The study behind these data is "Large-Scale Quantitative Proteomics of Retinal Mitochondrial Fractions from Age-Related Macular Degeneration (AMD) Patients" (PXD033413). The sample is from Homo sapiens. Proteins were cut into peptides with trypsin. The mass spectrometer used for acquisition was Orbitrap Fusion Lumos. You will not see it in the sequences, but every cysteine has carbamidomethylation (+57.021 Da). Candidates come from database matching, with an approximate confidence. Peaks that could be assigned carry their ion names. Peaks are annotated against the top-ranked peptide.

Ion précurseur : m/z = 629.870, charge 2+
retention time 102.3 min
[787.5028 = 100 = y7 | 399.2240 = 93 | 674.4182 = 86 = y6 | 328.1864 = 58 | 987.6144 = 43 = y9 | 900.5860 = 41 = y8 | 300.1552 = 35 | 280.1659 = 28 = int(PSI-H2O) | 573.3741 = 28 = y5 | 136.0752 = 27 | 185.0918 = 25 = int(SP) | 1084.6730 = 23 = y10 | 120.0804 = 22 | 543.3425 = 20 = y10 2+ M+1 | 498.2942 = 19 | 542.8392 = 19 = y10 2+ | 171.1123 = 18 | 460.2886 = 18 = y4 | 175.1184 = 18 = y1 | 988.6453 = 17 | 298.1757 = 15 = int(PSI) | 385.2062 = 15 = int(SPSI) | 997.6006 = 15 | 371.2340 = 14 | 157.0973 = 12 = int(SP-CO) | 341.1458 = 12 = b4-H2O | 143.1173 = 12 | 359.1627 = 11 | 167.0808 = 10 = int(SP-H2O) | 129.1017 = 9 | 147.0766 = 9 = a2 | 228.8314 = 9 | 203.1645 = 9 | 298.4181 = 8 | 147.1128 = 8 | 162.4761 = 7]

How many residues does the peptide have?
The peptide has 12 residues.

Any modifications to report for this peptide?
No reportable modification.

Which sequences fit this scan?
SSPSILTLTAIR
Est. probability: 99%